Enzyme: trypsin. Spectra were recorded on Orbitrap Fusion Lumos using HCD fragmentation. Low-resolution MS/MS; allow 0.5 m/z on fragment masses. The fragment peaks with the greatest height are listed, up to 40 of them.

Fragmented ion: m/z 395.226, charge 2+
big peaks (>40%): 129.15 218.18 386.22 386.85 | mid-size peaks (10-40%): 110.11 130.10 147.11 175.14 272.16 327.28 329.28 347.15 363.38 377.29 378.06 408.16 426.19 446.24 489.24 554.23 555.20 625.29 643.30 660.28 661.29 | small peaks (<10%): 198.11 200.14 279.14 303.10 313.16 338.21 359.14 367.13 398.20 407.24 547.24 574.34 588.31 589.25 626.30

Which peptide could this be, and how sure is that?
QSKVEAK [0.99]

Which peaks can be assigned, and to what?
p-18(2+) at 386.22 | y(1)-18 at 129.15 | y(2) at 218.18 | y(1) at 147.11 | b(5)-17 at 555.20 | b(4)-17 at 426.19 | y(4) at 446.24 | y(6) at 661.29 | b(6)-18 at 625.29 | b(5)-18 at 554.23 | y(3) at 347.15 | b(6) at 643.30 | y(2)-18 at 200.14 | b(2)-18 at 198.11 | y(5) at 574.34

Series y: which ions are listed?
y1, y2, y3, y4, y5 and y6.

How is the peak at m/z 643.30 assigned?
The peak at m/z 643.30 is b(6): the first 6 residues (QSKVEA), charge 1+.